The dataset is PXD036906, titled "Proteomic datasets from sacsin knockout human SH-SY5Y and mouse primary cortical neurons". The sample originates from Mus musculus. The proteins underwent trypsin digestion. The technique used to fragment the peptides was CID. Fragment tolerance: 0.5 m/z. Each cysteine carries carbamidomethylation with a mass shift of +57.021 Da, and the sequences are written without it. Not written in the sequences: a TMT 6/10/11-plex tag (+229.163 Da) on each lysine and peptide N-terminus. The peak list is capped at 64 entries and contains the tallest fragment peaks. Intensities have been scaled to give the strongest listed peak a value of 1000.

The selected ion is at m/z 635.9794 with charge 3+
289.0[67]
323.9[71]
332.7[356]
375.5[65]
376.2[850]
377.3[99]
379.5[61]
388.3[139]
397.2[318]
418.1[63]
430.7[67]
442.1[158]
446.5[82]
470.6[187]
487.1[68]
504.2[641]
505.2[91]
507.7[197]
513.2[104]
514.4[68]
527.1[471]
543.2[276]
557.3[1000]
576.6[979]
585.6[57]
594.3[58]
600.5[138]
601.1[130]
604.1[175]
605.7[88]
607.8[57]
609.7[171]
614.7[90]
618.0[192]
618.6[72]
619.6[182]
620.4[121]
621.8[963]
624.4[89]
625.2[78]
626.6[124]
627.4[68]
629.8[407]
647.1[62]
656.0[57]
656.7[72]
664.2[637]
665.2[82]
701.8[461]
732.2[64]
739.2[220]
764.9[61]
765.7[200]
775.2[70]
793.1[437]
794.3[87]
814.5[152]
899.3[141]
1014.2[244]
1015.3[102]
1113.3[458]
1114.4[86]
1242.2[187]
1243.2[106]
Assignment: QAFYCDVECQK
Chance of being right: 99%
Molecular formula: C77[13C]8H130N18[15N]2O25S2 | Precursor error: -0.1 ppm | Explained intensity: 63% | Bonds covered: 6 of 10 | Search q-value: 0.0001 | Organism: Mus musculus | Observed mass: 1904.916 Da
Peaks accounted for: y3(2+) (332.7), y1 (376.2), y1 M+1 (377.3), y4(2+) (397.2), y5(2+) (446.5), y2-17 (487.1), y2 (504.2), y2 M+1 (505.2), b6(2+) (507.7), b7(2+) (557.3), b8(2+) (621.8), prec-18(3+) (629.8), y3-17 (647.1), y8-18(2+) (656.7), y3 (664.2), y3 M+1 (665.2), b9(2+) (701.8), b4 or y9(2+) (739.2), b10(2+) or y10-18(2+) (765.7), y4-18 (775.2), y4 (793.1), b5 (899.3), b6 (1014.2), b6 M+1 (1015.3), b7 (1113.3), b7 M+1 (1114.4), b8 (1242.2), b8 M+1 (1243.2)